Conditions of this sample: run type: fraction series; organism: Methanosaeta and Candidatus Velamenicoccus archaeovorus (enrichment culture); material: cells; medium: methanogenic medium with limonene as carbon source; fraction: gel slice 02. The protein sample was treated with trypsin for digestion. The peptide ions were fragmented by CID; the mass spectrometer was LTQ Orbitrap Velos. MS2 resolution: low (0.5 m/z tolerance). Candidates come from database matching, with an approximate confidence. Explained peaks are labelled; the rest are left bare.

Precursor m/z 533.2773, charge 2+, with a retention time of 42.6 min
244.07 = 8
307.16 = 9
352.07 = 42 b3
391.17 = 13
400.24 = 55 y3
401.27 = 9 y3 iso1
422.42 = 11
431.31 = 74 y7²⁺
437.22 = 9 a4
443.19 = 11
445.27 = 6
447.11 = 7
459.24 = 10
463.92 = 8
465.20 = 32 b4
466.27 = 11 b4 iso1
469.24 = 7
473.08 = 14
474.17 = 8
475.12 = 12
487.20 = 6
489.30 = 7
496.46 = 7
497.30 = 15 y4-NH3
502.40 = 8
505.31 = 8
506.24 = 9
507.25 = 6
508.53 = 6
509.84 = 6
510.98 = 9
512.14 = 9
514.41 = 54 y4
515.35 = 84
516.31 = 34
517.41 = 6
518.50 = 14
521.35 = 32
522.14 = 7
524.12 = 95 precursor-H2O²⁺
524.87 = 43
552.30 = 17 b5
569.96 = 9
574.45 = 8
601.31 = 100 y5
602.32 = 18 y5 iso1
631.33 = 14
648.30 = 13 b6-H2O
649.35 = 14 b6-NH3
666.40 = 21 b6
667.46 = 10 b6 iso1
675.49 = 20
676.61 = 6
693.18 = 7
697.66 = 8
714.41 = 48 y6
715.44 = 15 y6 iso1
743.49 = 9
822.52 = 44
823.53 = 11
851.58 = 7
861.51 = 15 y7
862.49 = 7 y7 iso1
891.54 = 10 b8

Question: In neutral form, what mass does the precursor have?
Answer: The value is 1064.540 Da, the product of (m/z − 1.00728) and 2.

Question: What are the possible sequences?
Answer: GFFLSNPQR (firm)

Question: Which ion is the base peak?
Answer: Ion: y5. m/z: 601.31. Corresponds to the last 5 residues (SNPQR), charge 1+.

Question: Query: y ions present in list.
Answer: y3, y4, y5, y6 and y7.

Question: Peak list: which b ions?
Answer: b3, b4, b5, b6 and b8.